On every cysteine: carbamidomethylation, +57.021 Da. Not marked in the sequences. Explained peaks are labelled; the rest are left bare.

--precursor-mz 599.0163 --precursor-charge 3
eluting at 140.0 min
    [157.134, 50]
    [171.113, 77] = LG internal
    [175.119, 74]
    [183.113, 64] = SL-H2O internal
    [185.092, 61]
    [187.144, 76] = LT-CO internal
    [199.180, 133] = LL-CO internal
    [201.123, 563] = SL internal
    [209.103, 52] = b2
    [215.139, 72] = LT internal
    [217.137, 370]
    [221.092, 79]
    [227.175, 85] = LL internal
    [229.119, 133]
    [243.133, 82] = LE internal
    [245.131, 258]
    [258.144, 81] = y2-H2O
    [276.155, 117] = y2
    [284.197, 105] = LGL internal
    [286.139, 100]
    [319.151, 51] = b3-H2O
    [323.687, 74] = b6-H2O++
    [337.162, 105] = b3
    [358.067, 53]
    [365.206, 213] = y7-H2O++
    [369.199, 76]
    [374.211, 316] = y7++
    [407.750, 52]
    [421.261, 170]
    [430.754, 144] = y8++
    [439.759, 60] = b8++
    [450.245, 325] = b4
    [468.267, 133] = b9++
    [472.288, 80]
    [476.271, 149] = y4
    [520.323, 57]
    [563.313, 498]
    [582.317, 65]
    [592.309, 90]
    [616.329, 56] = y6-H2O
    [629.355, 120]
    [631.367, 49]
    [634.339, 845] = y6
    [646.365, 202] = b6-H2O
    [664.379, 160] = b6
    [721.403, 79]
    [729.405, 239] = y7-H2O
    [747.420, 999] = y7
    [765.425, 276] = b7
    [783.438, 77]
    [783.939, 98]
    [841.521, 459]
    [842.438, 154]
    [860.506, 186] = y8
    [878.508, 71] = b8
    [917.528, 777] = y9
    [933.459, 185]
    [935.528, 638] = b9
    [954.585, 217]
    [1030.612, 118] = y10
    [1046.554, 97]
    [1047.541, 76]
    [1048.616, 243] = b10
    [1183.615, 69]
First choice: HAQLLTTLGLIASSLEK
ID confidence: high, 99%
Alternatives: -
Mods: none; Error: +1.1 ppm; Matched intensity: 67%; Protein match: Adenylosuccinate lyase (purB, O66856); Location: 222-238; Species: Aquifex aeolicus; Residues the ladder does not order: H1-A2, L5-T6, A12-S13, S14-L15, E16-K17

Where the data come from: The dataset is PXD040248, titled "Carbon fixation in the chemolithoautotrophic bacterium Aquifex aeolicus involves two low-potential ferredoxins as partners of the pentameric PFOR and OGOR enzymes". The sample is from Aquifex aeolicus. Digestion protease: trypsin. Instrument: Q Exactive; fragmentation: HCD.